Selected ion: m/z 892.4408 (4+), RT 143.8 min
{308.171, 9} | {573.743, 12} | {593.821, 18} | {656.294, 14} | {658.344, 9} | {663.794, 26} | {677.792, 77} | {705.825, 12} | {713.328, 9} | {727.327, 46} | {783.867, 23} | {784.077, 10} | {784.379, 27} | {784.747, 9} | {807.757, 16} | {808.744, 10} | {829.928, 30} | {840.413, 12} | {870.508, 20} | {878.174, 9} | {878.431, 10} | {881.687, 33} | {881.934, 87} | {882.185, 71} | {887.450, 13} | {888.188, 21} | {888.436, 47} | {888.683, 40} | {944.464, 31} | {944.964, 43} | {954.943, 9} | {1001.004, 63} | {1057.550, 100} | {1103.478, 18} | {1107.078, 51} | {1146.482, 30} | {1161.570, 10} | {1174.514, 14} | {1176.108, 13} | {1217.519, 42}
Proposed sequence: [+43.0058]-KGEREEMQDAHVILNDITEEC[+57.0215]RPPSSLITR [90%]
Elemental formula: C147H244N46O53S2 | Calculated monoisotopic mass: 3565.7253 Da | Precursor mass error: +2.5 ppm | Matched intensity: 65% | Protein match: Integrin-linked kinase-associated serine/threonine phosphatase 2C (ILKAP, Q9H0C8) | Residues: 115-144 | Protein's organism: Homo sapiens | Neutral mass: 3565.734 Da | Order not fixed by the main ion series: K1-D9, I17-E19, C21-R22, P23-R30
Peak identities: int(AHV) (308.171); b9++ (573.743); y10++ (593.821); y11++ (658.344); b11++ (677.792); b12++ (727.327); b13++ (783.867); y20+++ (784.077); y21+++ (807.757); y14++ (829.928); b14++ (840.413); y8 (870.508); y15-H2O++ (878.431); y15++ (887.450); precursor-NH3++++ (888.188); b15-H2O++ (888.436); y16++ (944.464); y16++ isotope (944.964); b16++ (954.943); y17++ (1001.004); y18++ (1057.550); y19++ (1107.078); b9 (1146.482); b10 (1217.519)

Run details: The sample comes from Homo sapiens. Digestion enzyme: trypsin. Note that fragmentation was by HCD.